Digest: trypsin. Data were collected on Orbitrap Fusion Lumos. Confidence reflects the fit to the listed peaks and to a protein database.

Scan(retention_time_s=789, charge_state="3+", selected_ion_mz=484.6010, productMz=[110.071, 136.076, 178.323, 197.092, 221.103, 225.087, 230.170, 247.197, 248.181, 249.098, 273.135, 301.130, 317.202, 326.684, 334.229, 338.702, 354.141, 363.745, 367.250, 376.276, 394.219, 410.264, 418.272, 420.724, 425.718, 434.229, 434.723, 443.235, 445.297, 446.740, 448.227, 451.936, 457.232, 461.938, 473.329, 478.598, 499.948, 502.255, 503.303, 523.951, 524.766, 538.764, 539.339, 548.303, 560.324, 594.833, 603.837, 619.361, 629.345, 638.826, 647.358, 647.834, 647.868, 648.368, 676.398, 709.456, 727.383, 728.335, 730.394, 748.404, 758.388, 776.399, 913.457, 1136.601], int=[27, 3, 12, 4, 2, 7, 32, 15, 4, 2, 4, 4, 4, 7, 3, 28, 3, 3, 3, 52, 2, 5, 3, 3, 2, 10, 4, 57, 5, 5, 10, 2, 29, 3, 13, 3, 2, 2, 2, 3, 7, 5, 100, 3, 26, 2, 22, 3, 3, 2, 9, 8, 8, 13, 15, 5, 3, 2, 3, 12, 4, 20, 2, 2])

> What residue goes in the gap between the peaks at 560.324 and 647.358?
They sit 87.034 apart, and that matches serine (S) (residue mass 87.032).

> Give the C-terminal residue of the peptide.
Lysine (K)

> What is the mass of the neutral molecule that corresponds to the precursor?
Using (m/z − 1.00728) × 3, the mass is 1450.781 Da.

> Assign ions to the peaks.
110.07 [imm H] | 136.08 [imm Y] | 230.17 [tag ion] | 273.14 [int HY-CO] | 301.13 [int HY] | 338.70 [y3++] | 354.14 [int SEH] | 376.28 [y1] | 394.22 [y4-H2O++] | 445.30 [b2] | 446.74 [y5++] | 448.23 [b6-H2O++] | 457.23 [b6++] | 478.60 [precursor-H2O+++] | 538.76 [b7++] | 539.34 [y2] | 560.32 [b3] | 619.36 [a4] | 629.35 [b4-H2O] | 647.36 [b4] | 676.40 [y3] | 748.40 [a5] | 758.39 [b5-H2O] | 776.40 [b5] | 913.46 [b6]

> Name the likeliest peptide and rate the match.
1. SK(tmt)DSEHYK(tmt) (99%)